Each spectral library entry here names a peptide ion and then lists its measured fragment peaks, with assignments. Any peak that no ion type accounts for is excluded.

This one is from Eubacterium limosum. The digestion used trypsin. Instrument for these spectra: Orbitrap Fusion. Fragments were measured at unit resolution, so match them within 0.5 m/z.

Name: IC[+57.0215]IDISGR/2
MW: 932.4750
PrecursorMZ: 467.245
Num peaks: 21
232.14 2 y2
246.18 5 a2
257.13 14 b2-17
274.17 46 b2
319.21 11 y3
387.19 13 b3
388.27 2 b3 isotope
410.85 19 y7^2
415.29 7 y4-17
432.27 14 y4
433.21 3 y4 isotope
502.28 6 b4
503.33 1 b4 isotope
547.31 36 y5
548.32 10 y5 isotope
615.49 14 b5
616.44 2 b5 isotope
660.41 100 y6
661.39 32 y6 isotope
820.45 10 y7
821.41 4 y7 isotope
Assignment confidence: almost certain, 99%

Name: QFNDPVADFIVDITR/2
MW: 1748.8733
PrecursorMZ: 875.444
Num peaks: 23
487.17 15 b4-18
504.41 21 y4
585.28 6 b5-17
603.46 13 y5
623.59 12 y11^2
684.27 11 b6-17
716.42 6 y6
738.01 9 y13^2
755.44 5 b7-17
811.43 6 y14^2
859.48 7 a8
863.63 18 y7
866.63 100 parent-18^2
978.70 24 y8
979.54 12 y8 isotope
1034.60 7 b9
1035.60 5 b9 isotope
1049.61 32 y9
1050.77 14 y9 isotope
1130.61 8 b10-17
1245.69 54 y11
1246.76 23 b11
1474.83 16 y13 or b13
Assignment confidence: almost certain, 99%